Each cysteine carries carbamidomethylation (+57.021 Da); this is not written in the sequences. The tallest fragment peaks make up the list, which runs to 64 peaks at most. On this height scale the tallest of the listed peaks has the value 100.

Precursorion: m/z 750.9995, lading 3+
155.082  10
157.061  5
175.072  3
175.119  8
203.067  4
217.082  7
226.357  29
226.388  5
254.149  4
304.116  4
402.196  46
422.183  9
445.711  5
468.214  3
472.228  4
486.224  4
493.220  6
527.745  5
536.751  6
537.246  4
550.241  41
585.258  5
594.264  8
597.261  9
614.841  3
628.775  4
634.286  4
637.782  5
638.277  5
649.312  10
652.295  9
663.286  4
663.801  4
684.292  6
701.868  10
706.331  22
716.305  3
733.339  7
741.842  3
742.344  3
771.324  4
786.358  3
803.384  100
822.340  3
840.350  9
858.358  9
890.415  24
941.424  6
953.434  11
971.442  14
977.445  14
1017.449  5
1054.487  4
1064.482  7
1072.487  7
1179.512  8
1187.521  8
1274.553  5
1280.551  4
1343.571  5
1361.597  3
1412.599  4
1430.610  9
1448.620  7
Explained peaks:
y1 +R	175.119
y3 +SC	422.183
y4 +A	493.220
y5 +G	550.241
y6 +V	649.312
y7 +G	706.331
y8 +P	803.384
y8 2+	402.196
y9 +S	890.415
y9 2+	445.711
y10 +S	977.445
y11 +S	1064.482
y12 +D	1179.512
y13 +T	1280.551
b2 +SD	203.067
b6	597.261
b7 +S	684.292
b8 +S	771.324
b9 +S	858.358
b10 +L	971.442
b10 2+	486.224
b11 +T	1072.487
b11 2+	536.751
b12 +D	1187.521
b12 2+	594.264
b13 +S	1274.553
b13 2+	637.782
b14 +S	1361.597
b15 +S	1448.620
y8-NH3	786.358
b9-H2O	840.350
b10-H2O	953.434
b11-H2O	1054.487
b11-H2O 2+	527.745
b12-H2O 2+	585.258
b13-H2O 2+	628.775
b14-H2O	1343.571
b15-H2O	1430.610
a2	175.072
int(PG)	155.082
int(TD)	217.082
int(PGV)	254.149
int(TDS)	304.116
Leading candidate: SDSHGLSSSLTDSSSPGVGASCR
Est. probability: 99%
Modified residues: only the fixed ones
Elemental formula: C87H143N29O39S
Mass error: -2.3 ppm
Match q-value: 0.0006
Protein match: SLIT-ROBO Rho GTPase-activating protein 2 (SRGAP2, O75044)
Neutral mass: 2249.977 Da
Order not fixed by the main ion series: S1-D2, S3-L6, S21-C22

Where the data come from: Origin (species): Homo sapiens. Conditions of this sample: strain: MCF7; material: cells; extract: pan-14-3-3 immunoprecipitation. Enzyme used for proteolysis: trypsin. Run on Orbitrap Exploris 480, fragmented with HCD.